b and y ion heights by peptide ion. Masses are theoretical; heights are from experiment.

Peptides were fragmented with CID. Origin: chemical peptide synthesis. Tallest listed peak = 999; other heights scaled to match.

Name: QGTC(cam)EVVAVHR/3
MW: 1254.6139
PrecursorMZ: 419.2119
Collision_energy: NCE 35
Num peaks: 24
156.593 50 y2²⁺
175.119 77 y1
186.087 10 b2
206.127 65 y3²⁺
241.645 621 y4²⁺
287.135 55 b3
291.180 631 y5²⁺
312.178 297 y2
340.714 798 y6²⁺
405.235 774 y7²⁺
411.246 450 y3
447.166 15 b4
482.283 999 y4
485.250 485 y8²⁺
535.774 216 y9²⁺
541.258 65 b10²⁺
564.285 160 y10²⁺
576.208 170 b5
581.352 346 y5
675.277 294 b6
680.420 13 y6
774.345 81 b7
845.382 17 b8
944.451 2 b9

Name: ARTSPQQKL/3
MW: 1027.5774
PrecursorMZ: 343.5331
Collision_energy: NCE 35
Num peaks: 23
132.102 60 y1
165.100 1 b3²⁺
194.631 179 y3²⁺
208.616 100 b4²⁺
228.146 35 b2
257.143 259 b5²⁺
260.197 54 y2
307.187 999 y5²⁺
321.172 775 b6²⁺
329.193 39 b3
350.703 6 y6²⁺
385.201 94 b7²⁺
388.255 682 y3
401.227 27 y7²⁺
416.225 810 b4
449.249 243 b8²⁺
479.277 5 y8²⁺
513.278 10 b5
516.314 128 y4
613.367 52 y5
641.337 32 b6
700.399 1 y6
769.395 26 b7

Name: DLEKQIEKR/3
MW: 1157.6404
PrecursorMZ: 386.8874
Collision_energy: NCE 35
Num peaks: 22
152.111 10 y2²⁺
175.119 118 y1
216.632 11 y3²⁺
229.118 148 b2
273.174 41 y4²⁺
303.214 119 y2
337.203 66 y5²⁺
358.161 73 b3
364.203 25 b6²⁺
401.251 269 y6²⁺
428.724 22 b7²⁺
432.257 190 y3
465.772 999 y7²⁺
486.256 120 b4
492.772 21 b8²⁺
522.314 56 y8²⁺
545.341 86 y4
614.314 45 b5
673.399 79 y5
727.398 9 b6
801.494 1 y6
856.441 5 b7

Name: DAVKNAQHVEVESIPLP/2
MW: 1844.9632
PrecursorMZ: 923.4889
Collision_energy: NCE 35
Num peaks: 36
286.140 9 b3
326.207 199 y3
414.235 4 b4
439.292 18 y4
482.254 2 b9²⁺
526.324 34 y5
528.278 7 b5
560.306 13 y10²⁺
596.309 31 b11²⁺
599.315 19 b6
624.335 8 y11²⁺
655.366 41 y6
660.831 102 b12²⁺
704.347 82 b13²⁺
716.875 2 y13²⁺
727.373 33 b7
754.435 32 y7
760.889 386 b14²⁺
809.415 231 b15²⁺
830.457 50 y15²⁺
864.432 82 b8
865.957 818 b16²⁺
865.975 818 y16²⁺
883.477 68 y8
963.501 170 b9
982.546 6 y9
1092.543 75 b10
1119.604 35 y10
1191.612 156 b11
1247.663 8 y11
1318.700 2 y12
1320.654 101 b12
1407.686 60 b13
1432.743 14 y13
1520.770 999 b14
1617.823 6 b15

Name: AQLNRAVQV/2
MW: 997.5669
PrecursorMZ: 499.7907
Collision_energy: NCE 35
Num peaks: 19
200.103 80 b2
246.145 198 y2
292.169 1 b5²⁺
313.187 28 b3
327.688 2 b6²⁺
345.213 41 y3
377.222 37 b7²⁺
400.243 15 y7²⁺
416.250 20 y4
427.230 94 b4
441.251 999 b8²⁺
464.272 10 y8²⁺
572.352 12 y5
583.331 38 b5
654.368 71 b6
686.394 57 y6
753.437 532 b7
799.478 144 y7
881.495 22 b8

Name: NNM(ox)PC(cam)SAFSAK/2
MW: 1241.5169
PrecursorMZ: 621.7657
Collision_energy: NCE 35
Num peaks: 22
218.150 13 y2
229.093 99 b2
262.147 17 y5²⁺
305.182 64 y3
376.129 214 b3
434.205 33 y8²⁺
452.250 103 y4
473.181 18 b4
507.723 165 y9²⁺
523.287 42 y5
564.744 148 y10²⁺
610.320 71 y6
633.212 7 b5
720.244 9 b6
770.350 33 y7
791.281 21 b7
867.403 999 y8
938.349 35 b8
1014.438 107 y9
1025.381 17 b9
1096.419 39 b10
1128.481 5 y10

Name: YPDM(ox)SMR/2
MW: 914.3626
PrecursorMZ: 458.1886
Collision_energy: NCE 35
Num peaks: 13
175.119 28 y1
261.123 70 b2
270.617 4 y4²⁺
306.159 13 y2
328.131 52 y5²⁺
376.657 999 y6²⁺
393.191 57 y3
523.186 18 b4
540.227 64 y4
610.218 9 b5
655.254 249 y5
741.258 22 b6
752.307 173 y6

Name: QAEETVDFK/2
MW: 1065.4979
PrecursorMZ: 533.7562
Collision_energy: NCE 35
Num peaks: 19
200.103 54 b2
254.642 1 y4²⁺
294.181 890 y2
305.166 16 y5²⁺
329.146 50 b3
369.687 1 y6²⁺
409.208 999 y3
434.208 92 y7²⁺
458.188 25 b4
469.727 12 y8²⁺
508.277 524 y4
559.236 13 b5
609.324 977 y5
658.304 22 b6
738.367 419 y6
773.331 232 b7
867.409 243 y7
920.400 16 b8
938.447 35 y8